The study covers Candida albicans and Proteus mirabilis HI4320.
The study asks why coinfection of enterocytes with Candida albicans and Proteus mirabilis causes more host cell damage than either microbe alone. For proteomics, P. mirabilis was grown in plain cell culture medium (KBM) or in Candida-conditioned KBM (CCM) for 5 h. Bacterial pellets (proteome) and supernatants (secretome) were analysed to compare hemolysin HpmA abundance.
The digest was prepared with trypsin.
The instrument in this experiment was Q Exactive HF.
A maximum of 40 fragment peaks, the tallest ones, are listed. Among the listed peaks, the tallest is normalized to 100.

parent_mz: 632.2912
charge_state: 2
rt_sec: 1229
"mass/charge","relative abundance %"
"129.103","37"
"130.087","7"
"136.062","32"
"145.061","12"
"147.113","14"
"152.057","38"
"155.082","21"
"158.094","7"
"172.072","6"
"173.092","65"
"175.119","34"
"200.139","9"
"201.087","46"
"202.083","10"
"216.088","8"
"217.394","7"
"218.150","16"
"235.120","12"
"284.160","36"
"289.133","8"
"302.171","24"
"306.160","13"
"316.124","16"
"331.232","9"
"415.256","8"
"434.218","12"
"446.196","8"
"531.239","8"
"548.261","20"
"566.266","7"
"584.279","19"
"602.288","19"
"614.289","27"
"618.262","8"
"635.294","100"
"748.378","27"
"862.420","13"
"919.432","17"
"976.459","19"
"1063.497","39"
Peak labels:
  175.119 y1 +R
  306.160 y2 +M
  434.218 y3 +Q
  548.261 y4 +N
  635.294 y5 +S
  748.378 y6 +I
  862.420 y7 +N
  976.459 y9 +GG
  1063.497 y10 +S
  201.087 b2 +AE
  158.094 y1-NH3
  289.133 y2-NH3
  531.239 y4-NH3
  618.262 y5-NH3
  173.092 a2
  145.061 internal SG
  172.072 internal GN
  202.083 internal SN
  316.124 internal SGGN
Plausible peptides:
1. AESGGNISNQMR - firm, 99%
Mods: none
Formula: C48H82N18O20S
Theoretical neutral mass: 1262.5673 Da
Error: +0.4 ppm
Bonds covered: 9 of 11
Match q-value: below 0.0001
Protein: Valine--tRNA ligase (valS, B4F2M9)
Location: 130-141
Organism: Proteus mirabilis
Neutral mass: 1262.568 Da
Order not fixed by the main ion series: A1-E2